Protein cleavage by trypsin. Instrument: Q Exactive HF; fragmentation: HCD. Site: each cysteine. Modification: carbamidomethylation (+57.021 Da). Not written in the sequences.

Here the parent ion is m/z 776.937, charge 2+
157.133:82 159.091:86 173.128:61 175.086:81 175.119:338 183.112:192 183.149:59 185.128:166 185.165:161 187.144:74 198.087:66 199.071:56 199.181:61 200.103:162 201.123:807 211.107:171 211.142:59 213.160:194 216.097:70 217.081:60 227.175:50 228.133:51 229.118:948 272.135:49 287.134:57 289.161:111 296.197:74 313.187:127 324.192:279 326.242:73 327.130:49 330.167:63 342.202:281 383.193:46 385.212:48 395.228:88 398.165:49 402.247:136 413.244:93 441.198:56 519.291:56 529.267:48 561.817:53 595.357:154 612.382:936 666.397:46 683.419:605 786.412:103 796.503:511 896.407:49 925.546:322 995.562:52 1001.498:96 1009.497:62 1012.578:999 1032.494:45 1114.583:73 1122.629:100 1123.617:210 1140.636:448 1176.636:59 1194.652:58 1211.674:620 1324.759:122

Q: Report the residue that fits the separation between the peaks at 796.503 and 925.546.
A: Measured gap 129.043 versus residue mass 129.043: a match to glutamate (E).

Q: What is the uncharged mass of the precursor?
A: Subtract 1.00728 from the m/z and multiply the result by 2: 1551.859 Da.

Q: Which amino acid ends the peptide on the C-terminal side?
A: R, that is, arginine.

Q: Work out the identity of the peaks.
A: 175.119 y1, 289.161 y2, 402.247 y3, 612.382 y5, 683.419 y6, 796.503 y7, 925.546 y8, 1012.578 y9, 1140.636 y10, 1211.674 y11, 1324.759 y12, 229.118 b2, 342.202 b3, 413.244 b4, 272.135 y2-NH3, 595.357 y5-NH3, 666.397 y6-NH3, 1122.629 y10-H2O, 1123.617 y10-NH3, 561.817 y10-H2O^2+, 1194.652 y11-NH3, 211.107 b2-H2O, 324.192 b3-H2O, 395.228 b4-H2O, 201.123 a2, 157.133 int(IA-CO), 183.149 int(PI-CO), 185.128 int(IA), 185.165 int(VI-CO), 198.087 int(QS-H2O), 199.071 int(SE-H2O), 199.181 int(IL-CO), 200.103 int(AQ), 211.142 int(PI), 213.160 int(VI), 216.097 int(QS), 217.081 int(SE), 227.175 int(IL), 228.133 int(LN), 287.134 int(AQS), 313.187 int(IAQ), 330.167 int(SEL)

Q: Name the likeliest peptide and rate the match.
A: EVIAQSELAPILNR (confidence 99%)